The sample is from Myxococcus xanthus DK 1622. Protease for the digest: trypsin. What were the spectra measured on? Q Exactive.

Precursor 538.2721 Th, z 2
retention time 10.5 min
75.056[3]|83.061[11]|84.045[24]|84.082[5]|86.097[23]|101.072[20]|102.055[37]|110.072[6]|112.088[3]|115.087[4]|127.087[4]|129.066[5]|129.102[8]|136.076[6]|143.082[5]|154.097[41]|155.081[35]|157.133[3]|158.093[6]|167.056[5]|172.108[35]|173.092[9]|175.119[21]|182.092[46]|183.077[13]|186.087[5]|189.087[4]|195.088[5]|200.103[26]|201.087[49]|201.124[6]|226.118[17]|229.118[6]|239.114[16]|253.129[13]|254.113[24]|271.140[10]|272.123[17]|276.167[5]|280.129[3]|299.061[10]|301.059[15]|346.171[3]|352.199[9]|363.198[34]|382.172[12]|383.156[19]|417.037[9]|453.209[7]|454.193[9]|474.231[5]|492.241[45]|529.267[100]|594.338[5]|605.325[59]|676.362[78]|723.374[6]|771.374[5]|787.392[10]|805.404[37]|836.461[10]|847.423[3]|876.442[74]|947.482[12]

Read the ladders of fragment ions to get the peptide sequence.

With m/z 538.2721 and charge 2+, the precursor has a neutral mass of 1074.530 Da.

y series (read from the C-terminus; start 19.018, water plus a proton):
y1 175.119: +156.101 = R
y2 276.167: +101.048 = T
y3 363.198: +87.031 = S
y4 492.241: +129.043 = E
y5 605.325: +113.084 = L/I
y6 676.362: +71.037 = A
y7 805.404: +129.042 = E
y8 876.442: +71.038 = A
y9 947.482: +71.040 = A
End of the y ladder to MH+: 128.05 = Q

b ions: N-terminus first, starting mass one proton (1.007):
b2 200.103: +199.096 = a gap that may be A + Q (this step gives no order)
b3 271.140: +71.037 = A

The match is QAAEALESTR (calculated mass 1074.531 Da). These steps cannot tell L from I.

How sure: confident, 99%
Fragment ions: 84.045 = Imm-E-H2O, 86.097 = Imm-L/I, 101.072 = a1, 102.055 = Imm-E, 112.088 = Imm-R-NH3, 115.087 = AA-CO internal, 143.082 = AA internal, 158.093 = y1-NH3, 172.108 = a2, 173.092 = AE-CO internal, 175.119 = y1, 182.092 = b2-H2O, 183.077 = b2-NH3, 189.087 = ST internal, 200.103 = b2, 201.087 = AE internal, 253.129 = b3-H2O, 254.113 = b3-NH3, 271.140 = b3, 272.123 = AAE internal, 276.167 = y2, 346.171 = y3-NH3, 363.198 = y3, 382.172 = b4-H2O, 383.156 = b4-NH3, 453.209 = b5-H2O, 454.193 = b5-NH3, 474.231 = y4-H2O, 492.241 = y4, 529.267 = p-H2O++, 605.325 = y5, 676.362 = y6, 787.392 = y7-H2O, 805.404 = y7, 876.442 = y8, 947.482 = y9